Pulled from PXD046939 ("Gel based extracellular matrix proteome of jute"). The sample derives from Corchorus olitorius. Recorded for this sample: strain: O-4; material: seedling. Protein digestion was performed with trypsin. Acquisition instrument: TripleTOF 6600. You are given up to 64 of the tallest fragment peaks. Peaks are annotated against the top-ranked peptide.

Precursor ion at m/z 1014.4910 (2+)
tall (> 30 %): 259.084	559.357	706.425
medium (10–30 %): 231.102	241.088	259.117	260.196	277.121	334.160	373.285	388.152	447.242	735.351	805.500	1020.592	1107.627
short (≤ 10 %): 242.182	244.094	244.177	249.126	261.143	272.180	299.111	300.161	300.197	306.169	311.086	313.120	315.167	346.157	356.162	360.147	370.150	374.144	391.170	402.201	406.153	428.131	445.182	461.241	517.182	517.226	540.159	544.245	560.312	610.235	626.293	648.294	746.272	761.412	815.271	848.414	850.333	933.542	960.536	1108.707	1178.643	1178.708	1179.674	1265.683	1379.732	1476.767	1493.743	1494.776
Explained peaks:
231.102 a2
241.088 b2-H2O
242.182 y2-H2O
244.094 int(EN)
249.126 int(EF-CO)
259.084 b2
260.196 y2
277.121 int(EF)
315.167 int(SQV)
360.147 int(NSAS)
373.285 y3
388.152 b3-H2O
402.201 int(SSQV)
406.153 b3
447.242 int(FWL)
517.182 b4-H2O
559.357 y4
560.312 int(FWLL)
706.425 y5
746.272 b6-NH3
805.500 y6
850.333 b7
933.542 y7
1020.592 y8
1107.627 y9
1178.643 y10
1265.683 y11
1379.732 y12
1476.767 y13-NH3
1493.743 y13
ID: EEFENNSASSQVFWLLK (prob. 0.99)
Molecular formula: C92H134N22O30
Mass error: +1.9 ppm
Bonds covered: 14 of 16
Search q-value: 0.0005
From protein: peptidylprolyl isomerase (COLO4_28942, A0A1R3HHB0)
Residues: 319-335
Neutral mass: 2026.967 Da
Residues the ladder does not order: L16-K17